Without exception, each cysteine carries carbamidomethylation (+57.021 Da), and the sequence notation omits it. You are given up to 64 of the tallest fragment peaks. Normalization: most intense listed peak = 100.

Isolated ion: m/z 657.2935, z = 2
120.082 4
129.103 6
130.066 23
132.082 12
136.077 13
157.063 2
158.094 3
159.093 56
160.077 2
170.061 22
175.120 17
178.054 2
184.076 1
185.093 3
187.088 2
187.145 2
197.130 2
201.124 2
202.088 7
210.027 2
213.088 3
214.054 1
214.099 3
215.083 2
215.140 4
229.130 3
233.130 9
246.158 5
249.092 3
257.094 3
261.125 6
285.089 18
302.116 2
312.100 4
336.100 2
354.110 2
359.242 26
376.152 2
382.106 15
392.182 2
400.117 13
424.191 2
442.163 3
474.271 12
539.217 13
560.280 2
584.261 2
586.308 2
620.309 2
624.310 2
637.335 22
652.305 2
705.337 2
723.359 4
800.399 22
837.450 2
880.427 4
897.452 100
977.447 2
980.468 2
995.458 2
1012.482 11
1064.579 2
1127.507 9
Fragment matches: [(136.077, "imm. Y"), (158.094, "y1-NH3"), (159.093, "imm. W"), (175.120, "y1"), (185.093, "int. DP-CO"), (213.088, "int. DP"), (229.130, "y2-NH3"), (233.130, "int. PY-CO"), (246.158, "y2"), (261.125, "int. PY"), (302.116, "b2"), (359.242, "y3"), (376.152, "int. DPY"), (392.182, "int. YDI"), (424.191, "int. PYY"), (442.163, "int. YYD"), (474.271, "y4"), (539.217, "int. DPYY"), (620.309, "y5-NH3"), (637.335, "y5"), (652.305, "int. PYYDI"), (800.399, "y6"), (880.427, "y7-NH3"), (897.452, "y7"), (995.458, "y8-NH3"), (1012.482, "y8"), (1127.507, "y9")]
Top candidate: WDDPYYDIAR
How sure: almost certain
Modifications: none
Calculated mass: 1312.5724 Da
Mass error: +0.0 ppm
Bond coverage: 9 of 9
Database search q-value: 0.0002
Protein's organism: Homo sapiens
Order not shown by the fragments: none

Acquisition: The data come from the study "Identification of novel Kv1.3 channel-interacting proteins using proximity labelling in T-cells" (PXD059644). The sample is from Homo sapiens. Sample details: strain: Jurkat clone E6-1; material: cells; medium: RPMI-1640 with 10% FBS. Protease: trypsin. Source instrument: Q Exactive. Processing: isotope clusters collapsed and converted to charge 1; other peaks left as measured.